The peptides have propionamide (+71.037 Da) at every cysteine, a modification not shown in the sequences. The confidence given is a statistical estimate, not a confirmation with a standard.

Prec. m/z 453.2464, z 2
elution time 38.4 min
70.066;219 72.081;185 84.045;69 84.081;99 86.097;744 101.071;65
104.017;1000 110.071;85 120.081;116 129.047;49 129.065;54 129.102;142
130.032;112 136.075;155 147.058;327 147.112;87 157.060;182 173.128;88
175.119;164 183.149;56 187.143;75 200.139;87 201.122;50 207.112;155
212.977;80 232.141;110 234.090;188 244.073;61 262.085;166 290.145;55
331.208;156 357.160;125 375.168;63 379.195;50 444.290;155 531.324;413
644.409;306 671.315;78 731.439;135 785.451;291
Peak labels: 175.119: y1, 232.141: y2, 331.208: y3, 444.290: y4, 531.324: y5, 644.409: y6, 731.439: y7, 262.085: b2, 375.168: b3, 244.073: b2-H2O, 357.160: b3-H2O, 147.058: a1, 234.090: a2, 173.128: SL-CO internal, 201.122: SL internal, 72.081: imm(V), 86.097: imm(L/I)
Top hit: CSLSLVGR - 0.99
PTMs: only the fixed ones; Molecular formula: C37H68N12O12S; Calculated monoisotopic mass: 904.4800 Da; Error: -2.0 ppm; Intensity explained: 51%; Cleavages seen: 7 of 7; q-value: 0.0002; Precursor neutral mass: 904.478 Da; Order not shown by the fragments: none

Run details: Organism(s): Bos taurus. Sample details: strain: German Holstein; material: kidney cortex and medulla; medium: total mixed ration, 15% crude protein. Enzyme used for proteolysis: trypsin. Which instrument? Q Exactive HF.